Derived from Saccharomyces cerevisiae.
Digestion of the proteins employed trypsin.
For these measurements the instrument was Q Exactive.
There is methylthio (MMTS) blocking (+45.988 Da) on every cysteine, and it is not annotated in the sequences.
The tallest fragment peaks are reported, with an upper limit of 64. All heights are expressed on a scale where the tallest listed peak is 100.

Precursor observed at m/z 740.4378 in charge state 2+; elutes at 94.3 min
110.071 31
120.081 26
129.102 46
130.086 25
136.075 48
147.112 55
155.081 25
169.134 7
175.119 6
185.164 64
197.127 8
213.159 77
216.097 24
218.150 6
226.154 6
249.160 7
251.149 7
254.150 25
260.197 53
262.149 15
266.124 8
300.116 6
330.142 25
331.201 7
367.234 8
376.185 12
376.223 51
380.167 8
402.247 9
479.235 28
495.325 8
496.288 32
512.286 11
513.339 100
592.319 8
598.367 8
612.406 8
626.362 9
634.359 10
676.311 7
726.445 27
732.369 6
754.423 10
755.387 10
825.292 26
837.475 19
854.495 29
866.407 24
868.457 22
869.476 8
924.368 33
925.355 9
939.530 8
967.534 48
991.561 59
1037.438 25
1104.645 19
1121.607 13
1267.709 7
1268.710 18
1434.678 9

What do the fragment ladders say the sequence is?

For precursor m/z 740.4378 and charge 2+: neutral mass 1478.861 Da.

y series | from C-terminus | start H2O + H+ (19.018):
y1 147.112: +128.094 = K
y2 260.197: +113.085 = L/I
y 513.339: +253.142 = a gap that fits P + R (order open)
y 612.406: +99.067 = V
y 726.445: +114.039 = N
y 854.495: +128.050 = Q
y 991.561: +137.066 = H
y 1104.645: +113.084 = L/I
y 1267.709: +163.064 = Y
Mass difference, last y ion to MH+: 212.16 = a gap that fits L/I + V (order open)

b ladder, read from the N-terminal end, beginning with a proton (1.007):
b2 213.159: +212.152 = a gap that fits L/I + V (order open)
b3 376.223: +163.064 = Y
b5 626.362: +250.139 = a gap that fits H + L/I (order open)
b6 754.423: +128.061 = Q
b7 868.457: +114.034 = N
b8 967.534: +99.077 = V
b10 1121.607: +154.073 = a gap that fits G + P (order open)
Taking water and the last b ion from MH+ leaves 340.25 = an unread stretch

Between the cleavages of b 1121.607 and y 260.197, by the precursor mass: 99.07 = V

So far the sequence reads <212.152>YLHQNV<154.073>VLK, with masses in place of the unread parts. L is written for L/I.

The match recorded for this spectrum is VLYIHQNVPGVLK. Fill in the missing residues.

212.152 = VL (calculated 212.152)
154.073 = PG (calculated 154.074)
The peptide's calculated mass is 1478.861 Da.

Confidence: firm, 99%
Interpreted peaks: 147.112 is y1; 260.197 is y2; 513.339 is y5; 612.406 is y6; 726.445 is y7; 854.495 is y8; 991.561 is y9; 496.288 is y9^2; 1104.645 is y10; 1267.709 is y11; 634.359 is y11^2; 213.159 is b2; 376.223 is b3; 626.362 is b5; 754.423 is b6; 868.457 is b7; 967.534 is b8; 1121.607 is b10; 129.102 is y1-H2O; 130.086 is y1-NH3; 837.475 is y8-NH3; 185.164 is a2; 598.367 is a5; 155.081 is internal-PG; 169.134 is internal-VP-CO; 197.127 is internal-VP; 251.149 is internal-IH; 254.150 is internal-VPG; 266.124 is internal-HQ; 367.234 is internal-PGVL; 380.167 is internal-HQN; 479.235 is internal-HQNV; 110.071 is imm. H; 136.075 is imm. Y